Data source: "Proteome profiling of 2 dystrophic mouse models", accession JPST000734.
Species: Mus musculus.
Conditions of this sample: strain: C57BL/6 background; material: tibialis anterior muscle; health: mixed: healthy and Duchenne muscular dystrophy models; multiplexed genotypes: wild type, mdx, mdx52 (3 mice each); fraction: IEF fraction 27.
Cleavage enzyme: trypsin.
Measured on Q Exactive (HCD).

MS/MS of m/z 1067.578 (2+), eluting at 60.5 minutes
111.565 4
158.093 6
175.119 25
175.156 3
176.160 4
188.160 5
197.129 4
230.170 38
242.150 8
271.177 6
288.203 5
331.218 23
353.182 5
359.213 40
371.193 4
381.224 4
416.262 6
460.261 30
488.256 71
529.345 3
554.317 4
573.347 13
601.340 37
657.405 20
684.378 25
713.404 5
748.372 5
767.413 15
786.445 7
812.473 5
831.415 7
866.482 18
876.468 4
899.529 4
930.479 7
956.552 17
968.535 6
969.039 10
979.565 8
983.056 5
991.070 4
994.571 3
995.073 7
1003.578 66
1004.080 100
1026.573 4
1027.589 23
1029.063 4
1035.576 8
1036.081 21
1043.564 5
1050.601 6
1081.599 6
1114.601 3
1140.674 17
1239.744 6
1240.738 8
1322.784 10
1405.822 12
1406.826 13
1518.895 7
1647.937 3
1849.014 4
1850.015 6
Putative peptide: [TMT6plex]-EELM[Oxidation]M[Oxidation]VLAGLEQLQIR
Assignment confidence: secure
Matched intensity: 59%
Bond coverage: 15 of 15
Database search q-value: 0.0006
Neutral mass: 2133.141 Da
Residues the ladder does not order: none
What each peak is:
| m/z | ion |
|---|---|
| 488.256 | b2 |
| 359.213 | b1 |
| 230.170 | whole tag |
| 601.340 | b3 |
| 460.261 | a2 |
| 175.119 | y1 |
| 684.378 | b4-CH4SO |
| 1027.589 | y9 |
| 331.218 | a1 |
| 657.405 | y5 |
| 956.552 | y8 |
| 1140.674 | y10 |
| 767.413 | y13^2+ |
| 573.347 | a3 |
| 1322.784 | y12-CH4SO |
| 1035.576 | parent-CH4SO^2+ |
| 1240.738 | y11 M+1 |
| 242.150 | int. QL |
| 831.415 | b5-CH4SO |
| 930.479 | b6-CH4SO |
| 786.445 | y6 |
| 271.177 | y2-NH3 |
| 158.093 | y1-NH3 |
| 1239.744 | y11 |
| 416.262 | y3 |
| 353.182 | int. LEQ-H2O |
| 748.372 | b4 |
| 288.203 | y2 |
| 1043.564 | b7-CH4SO |
| 899.529 | y7 |
| 371.193 | int. LEQ |
| 529.345 | y4 |
| 1114.601 | b8-CH4SO |